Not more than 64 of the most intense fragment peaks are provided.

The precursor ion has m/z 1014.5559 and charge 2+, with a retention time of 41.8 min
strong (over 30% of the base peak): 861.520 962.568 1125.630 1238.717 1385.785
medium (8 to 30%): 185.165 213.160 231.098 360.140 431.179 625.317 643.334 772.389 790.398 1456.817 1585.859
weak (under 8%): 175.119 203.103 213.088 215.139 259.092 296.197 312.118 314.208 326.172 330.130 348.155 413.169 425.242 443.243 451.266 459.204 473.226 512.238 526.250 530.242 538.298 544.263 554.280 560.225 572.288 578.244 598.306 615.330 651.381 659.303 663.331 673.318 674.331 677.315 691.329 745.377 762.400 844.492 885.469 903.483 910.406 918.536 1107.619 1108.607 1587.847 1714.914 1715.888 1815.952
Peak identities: 175.119 -> y1, 451.266 -> y3, 538.298 -> y4, 651.381 -> y5, 861.520 -> y7, 962.568 -> y8, 1125.630 -> y9, 1238.717 -> y10, 1385.785 -> y11, 1456.817 -> y12, 1585.859 -> y13, 1714.914 -> y14, 1815.952 -> y15, 213.160 -> b2, 314.208 -> b3, 572.288 -> b5, 643.334 -> b6, 790.398 -> b7, 903.483 -> b8, 844.492 -> y7-NH3, 1107.619 -> y9-H2O, 1108.607 -> y9-NH3, 296.197 -> b3-H2O, 425.242 -> b4-H2O, 554.280 -> b5-H2O, 625.317 -> b6-H2O, 772.389 -> b7-H2O, 885.469 -> b8-H2O, 185.165 -> a2, 762.400 -> a7, 203.103 -> int. TE-CO, 213.088 -> int. TE-H2O, 215.139 -> int. LT, 231.098 -> int. TE, 259.092 -> int. EE, 312.118 -> int. EEA-H2O, 330.130 -> int. EEA, 348.155 -> int. EAF, 360.140 -> int. TEE, 431.179 -> int. TEEA, 473.226 -> int. LTEE
Peptide call: VLTEEAFIYTPLLSYLR (confident)
Mods: none
Monoisotopic mass: 2027.0979 Da
Share of listed intensity explained: 85%
Protein match: Leucine-rich repeat-containing protein 17 (Lrrc17, Q9CXD9)
Residues: 145-161
Protein's organism: Mus musculus
Precursor neutral mass: 2027.097 Da
Order taken from the database: V1-L2, P11-L12, Y15-L16

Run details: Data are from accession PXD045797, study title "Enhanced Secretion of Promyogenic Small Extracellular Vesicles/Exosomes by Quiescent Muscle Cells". Sample origin: Mus musculus. The study asks how small extracellular vesicles (exosomes) secreted by C2C12 muscle cells differ between cell states: proliferating myoblasts, quiescent (G0) myoblasts and differentiated myotubes. Exosomes were purified by ultracentrifugation and profiled by LC-MS/MS proteomics. Recorded for this sample: strain: C2C12A2 myoblast subclone; material: small extracellular vesicles (exosomes) from culture supernatant; extract: ultracentrifugation exosome pellet, SDS-PAGE in-gel trypsin digest. Protein cleavage by trypsin. Spectra from Orbitrap Exploris 240, fragmentation method HCD.